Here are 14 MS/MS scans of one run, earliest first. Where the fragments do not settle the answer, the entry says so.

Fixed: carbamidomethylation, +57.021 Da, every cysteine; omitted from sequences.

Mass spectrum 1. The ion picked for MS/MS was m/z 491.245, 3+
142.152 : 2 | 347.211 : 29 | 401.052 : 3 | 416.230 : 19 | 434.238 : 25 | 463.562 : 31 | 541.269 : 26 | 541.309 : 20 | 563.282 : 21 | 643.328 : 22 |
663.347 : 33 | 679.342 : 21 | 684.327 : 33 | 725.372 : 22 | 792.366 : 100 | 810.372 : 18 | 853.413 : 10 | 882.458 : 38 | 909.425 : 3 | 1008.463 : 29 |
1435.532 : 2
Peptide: NVIHGSDSVESATR, 90%
Molecular formula: C59H98N20O24; Monoisotopic mass: 1470.7063 Da
Interpreted peaks:
792.37,b8-H2O+
1008.46,y10+
434.24,y4+
679.34,y13++
563.28,y5+
416.23,y4-H2O+
810.37,b8+

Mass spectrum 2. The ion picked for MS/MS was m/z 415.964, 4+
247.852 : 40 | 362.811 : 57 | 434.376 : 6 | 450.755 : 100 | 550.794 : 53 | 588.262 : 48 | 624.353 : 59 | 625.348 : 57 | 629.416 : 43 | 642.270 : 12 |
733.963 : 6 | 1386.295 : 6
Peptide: MKETAEAYLGHPVSK, 60%
Interpreted peaks:
450.76,y8++
624.35,y6+
550.79,y10++

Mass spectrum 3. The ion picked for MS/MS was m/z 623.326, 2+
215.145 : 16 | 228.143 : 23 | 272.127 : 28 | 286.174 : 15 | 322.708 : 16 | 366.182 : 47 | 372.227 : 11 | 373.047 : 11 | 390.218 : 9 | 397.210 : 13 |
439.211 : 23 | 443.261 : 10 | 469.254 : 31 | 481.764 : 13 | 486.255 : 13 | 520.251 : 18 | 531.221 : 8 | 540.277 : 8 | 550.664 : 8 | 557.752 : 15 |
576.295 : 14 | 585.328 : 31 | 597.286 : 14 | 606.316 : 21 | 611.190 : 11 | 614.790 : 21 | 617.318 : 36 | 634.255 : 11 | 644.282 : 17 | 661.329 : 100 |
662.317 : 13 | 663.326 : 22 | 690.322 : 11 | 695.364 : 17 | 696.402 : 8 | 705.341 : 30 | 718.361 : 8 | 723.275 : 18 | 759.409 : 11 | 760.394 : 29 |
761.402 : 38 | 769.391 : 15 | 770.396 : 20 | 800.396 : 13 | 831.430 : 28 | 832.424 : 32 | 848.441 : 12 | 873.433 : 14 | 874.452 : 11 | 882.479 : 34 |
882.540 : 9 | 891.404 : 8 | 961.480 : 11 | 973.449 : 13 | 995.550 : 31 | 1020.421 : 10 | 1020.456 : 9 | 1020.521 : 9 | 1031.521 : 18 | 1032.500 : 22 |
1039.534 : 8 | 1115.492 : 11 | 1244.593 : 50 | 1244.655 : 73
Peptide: TLAEAVAAEGSAR, 90%
Molecular formula: C51H88N16O20; Monoisotopic mass: 1244.6361 Da
Interpreted peaks:
661.33,y7+
585.33,b6+
760.39,y8+
831.43,y9+
228.14,y2-H2O+
1031.52,y11+
286.17,b3+
486.26,b5+
397.21,b4-H2O+

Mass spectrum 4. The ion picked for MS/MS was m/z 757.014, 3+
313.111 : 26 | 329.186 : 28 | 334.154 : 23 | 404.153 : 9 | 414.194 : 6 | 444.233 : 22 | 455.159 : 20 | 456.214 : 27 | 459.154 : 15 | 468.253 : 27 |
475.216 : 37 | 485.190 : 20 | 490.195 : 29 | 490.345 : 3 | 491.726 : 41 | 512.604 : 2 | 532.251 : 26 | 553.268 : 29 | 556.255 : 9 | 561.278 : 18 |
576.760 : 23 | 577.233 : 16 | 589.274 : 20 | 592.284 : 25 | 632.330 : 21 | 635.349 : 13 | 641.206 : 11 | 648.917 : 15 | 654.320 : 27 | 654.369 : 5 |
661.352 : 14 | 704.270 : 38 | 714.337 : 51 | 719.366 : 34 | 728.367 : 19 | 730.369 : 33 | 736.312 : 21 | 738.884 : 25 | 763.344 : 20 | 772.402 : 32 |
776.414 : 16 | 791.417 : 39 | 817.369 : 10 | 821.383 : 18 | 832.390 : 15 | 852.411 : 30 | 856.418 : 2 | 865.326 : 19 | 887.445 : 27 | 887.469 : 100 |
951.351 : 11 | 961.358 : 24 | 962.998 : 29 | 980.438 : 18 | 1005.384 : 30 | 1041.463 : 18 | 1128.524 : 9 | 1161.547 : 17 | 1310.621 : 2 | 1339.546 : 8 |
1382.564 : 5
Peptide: M[Oxidation]LVDGGVEYEDGTPASASQQAK, 90%
Molecular formula: C94H149N25O38S; Monoisotopic mass: 2268.0216 Da
Interpreted peaks:
887.47,y9+
475.22,b4+
719.37,y7+
772.40,y8-H2O+
329.19,y3-NH3+
532.25,b5+
444.23,y9++
632.33,y6+
589.27,b6+
980.44,b9+
832.39,y16-NH3++
817.37,b8+
414.19,internal PASAS
1382.56,b13+

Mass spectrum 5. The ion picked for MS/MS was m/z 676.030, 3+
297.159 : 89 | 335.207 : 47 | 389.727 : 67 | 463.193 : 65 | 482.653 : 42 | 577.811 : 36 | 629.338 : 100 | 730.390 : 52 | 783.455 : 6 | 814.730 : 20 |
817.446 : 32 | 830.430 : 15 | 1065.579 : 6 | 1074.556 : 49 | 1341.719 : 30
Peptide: GAPAPPPPPVASSAVTANPATR, 60%
Interpreted peaks:
629.34,y6+
297.16,b4+
730.39,y7+
1074.56,y11+
1341.72,y14+

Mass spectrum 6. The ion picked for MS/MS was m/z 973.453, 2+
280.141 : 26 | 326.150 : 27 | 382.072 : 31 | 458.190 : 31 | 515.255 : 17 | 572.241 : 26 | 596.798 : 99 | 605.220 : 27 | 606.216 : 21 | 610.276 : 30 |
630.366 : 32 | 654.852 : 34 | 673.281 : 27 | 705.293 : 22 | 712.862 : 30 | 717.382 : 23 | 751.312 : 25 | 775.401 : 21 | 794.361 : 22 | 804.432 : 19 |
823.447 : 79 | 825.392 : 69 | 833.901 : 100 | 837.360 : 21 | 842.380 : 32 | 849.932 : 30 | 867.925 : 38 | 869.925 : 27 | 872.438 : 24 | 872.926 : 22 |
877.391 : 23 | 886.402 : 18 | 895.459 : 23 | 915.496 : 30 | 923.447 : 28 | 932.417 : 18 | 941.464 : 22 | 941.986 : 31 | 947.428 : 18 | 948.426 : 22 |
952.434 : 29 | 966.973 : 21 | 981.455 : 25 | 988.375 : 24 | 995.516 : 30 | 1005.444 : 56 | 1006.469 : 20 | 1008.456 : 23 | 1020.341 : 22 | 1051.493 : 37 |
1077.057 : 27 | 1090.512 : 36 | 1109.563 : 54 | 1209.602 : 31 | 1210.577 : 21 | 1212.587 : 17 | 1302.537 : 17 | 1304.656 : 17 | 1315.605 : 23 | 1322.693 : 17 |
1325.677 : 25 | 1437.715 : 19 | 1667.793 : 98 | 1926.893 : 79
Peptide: SDPDVGTGLVGAPACGDVMK, 80%
Interpreted peaks:
1005.44,y10+
1051.49,b12-H2O+
842.38,b9+
923.45,b10-H2O+
872.44,y18++
877.39,y8+
941.46,b10+
948.43,y9+

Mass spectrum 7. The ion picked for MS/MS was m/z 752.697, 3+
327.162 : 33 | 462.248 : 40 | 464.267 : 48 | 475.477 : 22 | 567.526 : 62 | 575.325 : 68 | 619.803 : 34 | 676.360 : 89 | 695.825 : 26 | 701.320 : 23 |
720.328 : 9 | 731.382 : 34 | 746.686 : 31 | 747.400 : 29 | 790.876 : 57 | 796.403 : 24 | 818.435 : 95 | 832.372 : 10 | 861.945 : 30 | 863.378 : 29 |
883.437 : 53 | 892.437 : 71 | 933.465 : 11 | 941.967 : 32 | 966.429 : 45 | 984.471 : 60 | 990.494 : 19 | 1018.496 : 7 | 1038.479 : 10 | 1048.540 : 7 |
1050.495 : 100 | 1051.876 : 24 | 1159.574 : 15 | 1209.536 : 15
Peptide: GVGCVPIHNLM[Oxidation]EDAATAEISR, 90%
Molecular formula: C93H154N28O33S2; Monoisotopic mass: 2255.0675 Da
Interpreted peaks:
1050.50,y19++
818.44,y8+
676.36,y6+
892.44,y16++
790.88,b15++
883.44,y16-H2O++
462.25,internal PIHN
941.97,y17++
746.69,precursor-H2O+++
747.40,y7+
1209.54,y11+
933.47,y9+
832.37,b16-H2O++
1018.50,y19-CH4SO++

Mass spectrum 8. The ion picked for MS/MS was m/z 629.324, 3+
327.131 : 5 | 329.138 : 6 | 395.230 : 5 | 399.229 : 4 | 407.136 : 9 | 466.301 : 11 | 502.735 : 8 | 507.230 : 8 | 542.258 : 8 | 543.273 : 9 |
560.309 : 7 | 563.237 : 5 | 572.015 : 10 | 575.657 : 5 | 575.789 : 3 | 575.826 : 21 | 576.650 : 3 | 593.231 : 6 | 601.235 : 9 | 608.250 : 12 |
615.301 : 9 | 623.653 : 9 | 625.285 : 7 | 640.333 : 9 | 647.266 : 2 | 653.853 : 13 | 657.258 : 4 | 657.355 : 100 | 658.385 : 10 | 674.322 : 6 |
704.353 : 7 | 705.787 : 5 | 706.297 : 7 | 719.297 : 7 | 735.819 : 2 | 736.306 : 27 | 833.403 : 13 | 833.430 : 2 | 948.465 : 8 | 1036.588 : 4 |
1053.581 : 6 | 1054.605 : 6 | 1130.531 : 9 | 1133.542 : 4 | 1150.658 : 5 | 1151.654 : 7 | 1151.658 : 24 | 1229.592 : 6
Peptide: CGINYQPPTVVPGGDLAK, 90%
Molecular formula: C83H132N22O26S; Monoisotopic mass: 1884.9404 Da
Interpreted peaks:
657.36,y7+
736.31,b6+
575.83,y12++
608.25,b5+
623.65,precursor-NH3+++
543.27,y6-NH3+
640.33,y7-NH3+
1130.53,b10+
560.31,y6+
1151.65,y12+ isotope
1229.59,b11+
1053.58,y11+
1150.66,y12+
327.13,internal PGGD
395.23,internal PPTV

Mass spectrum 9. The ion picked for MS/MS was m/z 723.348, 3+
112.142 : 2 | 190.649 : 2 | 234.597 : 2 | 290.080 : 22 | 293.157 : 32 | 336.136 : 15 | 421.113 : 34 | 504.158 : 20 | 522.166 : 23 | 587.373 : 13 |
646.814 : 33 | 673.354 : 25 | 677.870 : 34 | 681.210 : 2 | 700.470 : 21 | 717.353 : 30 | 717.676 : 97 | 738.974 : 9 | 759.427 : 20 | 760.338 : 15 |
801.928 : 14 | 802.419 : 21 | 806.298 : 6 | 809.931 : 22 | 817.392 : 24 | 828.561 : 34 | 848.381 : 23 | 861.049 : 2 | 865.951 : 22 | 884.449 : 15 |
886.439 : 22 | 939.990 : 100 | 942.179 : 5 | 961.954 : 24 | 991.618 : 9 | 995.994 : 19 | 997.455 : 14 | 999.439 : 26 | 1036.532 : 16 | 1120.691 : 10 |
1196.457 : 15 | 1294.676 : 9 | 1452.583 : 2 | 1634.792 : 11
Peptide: CEMEQQNQEYKILLDVK, 99%
Molecular formula: C92H150N24O32S2; Monoisotopic mass: 2167.0289 Da
Interpreted peaks:
939.99,y15++
717.68,precursor-NH3+++
421.11,b3+
828.56,y7+
717.35,precursor-H2O+++
961.95,b15++
809.93,y13++
290.08,b2+
865.95,y14-NH3++
700.47,y6+
995.99,y16-NH3++
587.37,y5+
991.62,y8+

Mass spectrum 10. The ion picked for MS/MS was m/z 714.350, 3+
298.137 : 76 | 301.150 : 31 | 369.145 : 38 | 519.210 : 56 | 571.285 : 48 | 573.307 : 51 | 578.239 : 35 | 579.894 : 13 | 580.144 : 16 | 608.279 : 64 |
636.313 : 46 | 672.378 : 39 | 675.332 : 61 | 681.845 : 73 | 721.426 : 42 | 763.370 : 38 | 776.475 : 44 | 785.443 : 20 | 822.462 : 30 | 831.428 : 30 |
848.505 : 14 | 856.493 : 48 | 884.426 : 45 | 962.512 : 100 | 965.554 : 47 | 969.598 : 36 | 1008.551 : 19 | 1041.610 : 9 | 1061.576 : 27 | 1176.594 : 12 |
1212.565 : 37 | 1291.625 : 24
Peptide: IEMELYADDVPKTAENFR, 90%
Molecular formula: C94H145N23O32S; Monoisotopic mass: 2140.0147 Da
Interpreted peaks:
962.51,y8+
681.85,y12++
636.31,y5+
884.43,y15++
763.37,y13++
1061.58,y9+
1291.63,y11+
1176.59,y10+

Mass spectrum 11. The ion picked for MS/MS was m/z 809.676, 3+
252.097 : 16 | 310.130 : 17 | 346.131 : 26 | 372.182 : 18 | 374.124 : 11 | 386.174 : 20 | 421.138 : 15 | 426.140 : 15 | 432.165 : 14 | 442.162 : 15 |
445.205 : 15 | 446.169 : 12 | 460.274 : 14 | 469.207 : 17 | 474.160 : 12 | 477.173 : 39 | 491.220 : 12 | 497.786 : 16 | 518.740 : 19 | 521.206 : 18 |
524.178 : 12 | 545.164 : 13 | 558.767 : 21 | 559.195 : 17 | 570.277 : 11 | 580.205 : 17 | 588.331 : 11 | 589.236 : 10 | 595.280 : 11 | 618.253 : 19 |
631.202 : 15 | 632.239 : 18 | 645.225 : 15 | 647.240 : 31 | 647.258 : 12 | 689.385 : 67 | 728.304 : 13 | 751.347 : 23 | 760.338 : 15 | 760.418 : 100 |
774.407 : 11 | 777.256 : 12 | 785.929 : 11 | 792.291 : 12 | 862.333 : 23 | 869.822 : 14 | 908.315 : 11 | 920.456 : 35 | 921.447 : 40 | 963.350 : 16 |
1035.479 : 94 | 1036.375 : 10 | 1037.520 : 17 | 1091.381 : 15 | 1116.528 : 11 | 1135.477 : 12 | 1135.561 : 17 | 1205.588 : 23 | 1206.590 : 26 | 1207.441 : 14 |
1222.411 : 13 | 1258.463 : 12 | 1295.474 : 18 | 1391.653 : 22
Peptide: NADMSEEMQADAVDCATQALEK, 90%
Molecular formula: C95H155N27O41S3; Monoisotopic mass: 2426.0036 Da
Interpreted peaks:
760.42,y7+
1035.48,y9+
689.39,y6+
920.46,y8+
1206.59,y11+ isotope
751.35,y14-H2O++
1205.59,y11+
1391.65,y13+
558.77,y10-H2O++
631.20,b6-NH3+
460.27,y4+
446.17,internal MQAD
908.32,b8+
588.33,y5+
1116.53,y10-H2O+
1036.38,b9+

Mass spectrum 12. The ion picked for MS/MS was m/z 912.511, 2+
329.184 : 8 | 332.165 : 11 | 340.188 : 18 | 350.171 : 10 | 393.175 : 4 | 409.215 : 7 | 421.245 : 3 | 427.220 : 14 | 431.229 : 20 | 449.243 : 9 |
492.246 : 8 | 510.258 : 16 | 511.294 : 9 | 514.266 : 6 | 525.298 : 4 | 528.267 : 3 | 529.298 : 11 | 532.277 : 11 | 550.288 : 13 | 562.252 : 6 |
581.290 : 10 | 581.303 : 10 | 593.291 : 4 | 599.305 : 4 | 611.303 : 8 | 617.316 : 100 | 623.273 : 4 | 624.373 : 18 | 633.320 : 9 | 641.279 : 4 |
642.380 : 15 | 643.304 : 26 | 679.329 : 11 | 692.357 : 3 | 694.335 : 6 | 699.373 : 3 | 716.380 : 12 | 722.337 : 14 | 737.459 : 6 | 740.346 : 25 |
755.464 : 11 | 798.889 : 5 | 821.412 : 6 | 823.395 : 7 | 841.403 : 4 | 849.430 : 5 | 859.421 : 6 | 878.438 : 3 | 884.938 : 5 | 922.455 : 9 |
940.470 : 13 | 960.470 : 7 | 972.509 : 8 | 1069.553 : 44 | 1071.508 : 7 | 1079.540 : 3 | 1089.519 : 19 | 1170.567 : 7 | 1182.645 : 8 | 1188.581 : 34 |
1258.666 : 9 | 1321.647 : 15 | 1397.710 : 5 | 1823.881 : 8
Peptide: SQIVTLIPGDGIGPEVTK, 90%
Molecular formula: C81H138N20O27; Monoisotopic mass: 1823.0040 Da
Interpreted peaks:
1069.55,y11+
624.37,b6-H2O+
642.38,b6+
427.22,internal PEVT
755.46,b7+
529.30,b5+
449.24,y9-H2O++
511.29,b5-H2O+
972.51,y10+
1182.65,y12+
329.18,b3+
737.46,b7-H2O+

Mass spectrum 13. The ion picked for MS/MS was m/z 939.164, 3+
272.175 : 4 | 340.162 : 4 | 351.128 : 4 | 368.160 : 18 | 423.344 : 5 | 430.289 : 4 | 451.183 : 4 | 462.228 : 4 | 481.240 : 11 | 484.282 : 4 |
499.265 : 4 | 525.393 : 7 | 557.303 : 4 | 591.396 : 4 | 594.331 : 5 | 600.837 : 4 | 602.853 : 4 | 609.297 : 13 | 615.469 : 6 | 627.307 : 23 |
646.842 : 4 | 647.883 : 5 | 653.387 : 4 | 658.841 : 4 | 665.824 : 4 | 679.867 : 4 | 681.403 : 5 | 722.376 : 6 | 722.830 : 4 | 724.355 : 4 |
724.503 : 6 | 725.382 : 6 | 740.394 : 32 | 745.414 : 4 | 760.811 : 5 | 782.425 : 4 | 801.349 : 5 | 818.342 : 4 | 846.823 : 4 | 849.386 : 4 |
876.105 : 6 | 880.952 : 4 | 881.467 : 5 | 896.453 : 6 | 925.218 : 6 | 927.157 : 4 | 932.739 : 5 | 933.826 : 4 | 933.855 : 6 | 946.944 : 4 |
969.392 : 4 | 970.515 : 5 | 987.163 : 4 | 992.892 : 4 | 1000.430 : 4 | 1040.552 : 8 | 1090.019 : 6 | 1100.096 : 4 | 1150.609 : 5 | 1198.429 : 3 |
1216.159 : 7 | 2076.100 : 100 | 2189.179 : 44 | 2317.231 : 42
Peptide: EQQLQLPAFPTTTIGSFPQTAEVRR, 60%
Interpreted peaks:
2076.10,y19+
2189.18,y20+
2317.23,y21+
740.39,b6+
627.31,b5+
368.16,b3-H2O+
609.30,b5-H2O+
481.24,b4-H2O+
722.38,b6-H2O+
1150.61,y21-NH3++
430.29,y3+
880.95,y16++

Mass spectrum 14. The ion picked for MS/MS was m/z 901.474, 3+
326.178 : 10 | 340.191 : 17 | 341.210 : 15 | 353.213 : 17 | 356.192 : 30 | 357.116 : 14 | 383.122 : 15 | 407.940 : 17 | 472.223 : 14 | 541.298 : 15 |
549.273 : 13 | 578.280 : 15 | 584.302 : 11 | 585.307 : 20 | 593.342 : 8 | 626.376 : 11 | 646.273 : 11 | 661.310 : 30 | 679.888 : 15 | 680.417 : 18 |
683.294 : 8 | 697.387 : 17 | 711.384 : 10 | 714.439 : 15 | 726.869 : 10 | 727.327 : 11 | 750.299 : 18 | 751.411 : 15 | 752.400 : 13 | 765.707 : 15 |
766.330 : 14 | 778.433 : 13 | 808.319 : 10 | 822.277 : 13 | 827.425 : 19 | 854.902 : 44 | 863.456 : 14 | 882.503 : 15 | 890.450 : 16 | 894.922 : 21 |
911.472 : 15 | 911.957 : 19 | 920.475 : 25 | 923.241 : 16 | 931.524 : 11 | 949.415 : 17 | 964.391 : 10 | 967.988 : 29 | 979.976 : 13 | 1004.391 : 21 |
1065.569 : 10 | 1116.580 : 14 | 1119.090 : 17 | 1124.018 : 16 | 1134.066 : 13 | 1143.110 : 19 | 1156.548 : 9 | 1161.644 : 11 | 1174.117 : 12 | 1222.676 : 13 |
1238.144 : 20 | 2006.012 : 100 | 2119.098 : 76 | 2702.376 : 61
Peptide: NLQDIIAILGM[Oxidation]DELSEEDKLTVAR, 90%
Molecular formula: C115H196N30O42S; Monoisotopic mass: 2701.3844 Da
Interpreted peaks:
2006.01,y18+
2119.10,y19+
2702.38,precursor+
854.90,y15++
356.19,b3+
967.99,y17++
1238.14,y22++
697.39,b6+
863.46,y23+++
1116.58,y20++
1174.12,y21++
584.30,b5+
931.52,y8+

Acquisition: The specimen is from Chlamydomonas reinhardtii. The sample: material: purified mitochondria; extract: immunoprecipitation eluate. Digestion: trypsin. Analysis was carried out on Q Exactive.